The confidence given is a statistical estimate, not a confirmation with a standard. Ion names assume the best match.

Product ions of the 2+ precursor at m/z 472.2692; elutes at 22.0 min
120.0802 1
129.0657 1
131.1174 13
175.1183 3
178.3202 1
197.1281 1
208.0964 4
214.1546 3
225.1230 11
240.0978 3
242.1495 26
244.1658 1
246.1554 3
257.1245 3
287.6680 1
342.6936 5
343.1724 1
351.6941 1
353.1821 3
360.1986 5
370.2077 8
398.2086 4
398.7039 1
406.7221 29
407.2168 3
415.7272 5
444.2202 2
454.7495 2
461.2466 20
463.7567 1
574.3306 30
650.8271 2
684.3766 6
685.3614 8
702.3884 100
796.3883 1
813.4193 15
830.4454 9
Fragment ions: y1 +R 175.12, y2 +A 246.16, y3 +N 360.20, y4 +T 461.25, y5 +L 574.33, y5++ 287.67, y6 +Q 702.39, y6++ 351.69, y7 +Q 830.45, y7++ 415.73, b2 +IQ 242.15, b3 +Q 370.21, y3-NH3 343.17, y4-NH3 444.22, y6-H2O 684.38, y6-NH3 685.36, y6-H2O++ 342.69, y7-NH3 813.42, y7-H2O++ 406.72, y7-NH3++ 407.22, b2-NH3 225.12, b3-NH3 353.18, a2 214.15, p-NH3++ 463.76, internal QQ 257.12
Top candidate: IQQLTNAR [0.99]
PTMs: none
Molecular formula: C39H70N14O13
Share of listed intensity explained: 89%
Bonds covered: 7 of 7
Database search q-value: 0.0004
Neutral mass: 942.524 Da
Residues whose order the peaks leave open: none

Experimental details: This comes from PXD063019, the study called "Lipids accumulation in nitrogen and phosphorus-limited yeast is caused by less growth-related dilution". Species in the dataset: Yarrowia lipolytica and Rhodotorula toruloides. Proteolysis was carried out with trypsin. Peptide fragmentation: HCD.